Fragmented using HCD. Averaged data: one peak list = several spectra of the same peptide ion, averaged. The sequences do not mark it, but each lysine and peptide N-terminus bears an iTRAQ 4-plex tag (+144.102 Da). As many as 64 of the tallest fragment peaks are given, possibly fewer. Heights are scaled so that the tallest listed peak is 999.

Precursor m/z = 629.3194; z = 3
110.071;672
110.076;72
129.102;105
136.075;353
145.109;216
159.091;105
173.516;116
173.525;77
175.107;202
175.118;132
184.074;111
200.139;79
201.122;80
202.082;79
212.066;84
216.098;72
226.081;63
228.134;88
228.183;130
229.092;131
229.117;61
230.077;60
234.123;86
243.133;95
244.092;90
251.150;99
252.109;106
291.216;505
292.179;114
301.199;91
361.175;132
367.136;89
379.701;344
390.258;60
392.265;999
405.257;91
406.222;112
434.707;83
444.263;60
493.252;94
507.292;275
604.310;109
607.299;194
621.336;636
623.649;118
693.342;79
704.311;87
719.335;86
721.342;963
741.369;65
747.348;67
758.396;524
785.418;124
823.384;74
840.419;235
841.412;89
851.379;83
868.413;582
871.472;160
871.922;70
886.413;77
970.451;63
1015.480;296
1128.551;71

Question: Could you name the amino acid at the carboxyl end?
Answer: K, that is, lysine.

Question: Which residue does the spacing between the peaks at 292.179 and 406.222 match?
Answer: The separation is 114.043, consistent with asparagine (N) at residue mass 114.043.

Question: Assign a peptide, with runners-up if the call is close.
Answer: FNSNNFFLHNDTK (very high)

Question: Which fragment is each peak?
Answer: 110.07 imm H, 145.11 whole tag, 184.07 int. NS-H2O, 202.08 int. NS, 229.09 int. NN, 230.08 int. ND, 251.15 int. LH, 252.11 int. HN, 291.22 y1+, 292.18 b1+, 367.14 int. HND, 379.70 y5++, 392.27 y2+, 406.22 b2+, 493.25 b3+, 507.29 y3+, 604.31 y4-NH3+, 607.30 b4+, 621.34 y4+, 623.65 precursor-NH3+++, 693.34 a5+, 704.31 b5-NH3+, 721.34 b5+, 741.37 y5-NH3+, 758.40 y5+, 840.42 a6+, 841.41 a6+ iso1, 851.38 b6-NH3+, 868.41 b6+, 871.47 y6+, 1015.48 b7+

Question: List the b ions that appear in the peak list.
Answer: b1, b2, b3, b4, b5, b6 and b7.

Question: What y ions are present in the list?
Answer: y1, y2, y3, y4, y5 and y6.

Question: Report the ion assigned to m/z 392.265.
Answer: The peak at m/z 392.265 comes from y2+, that is, the last 2 residues (TK), charge 1+.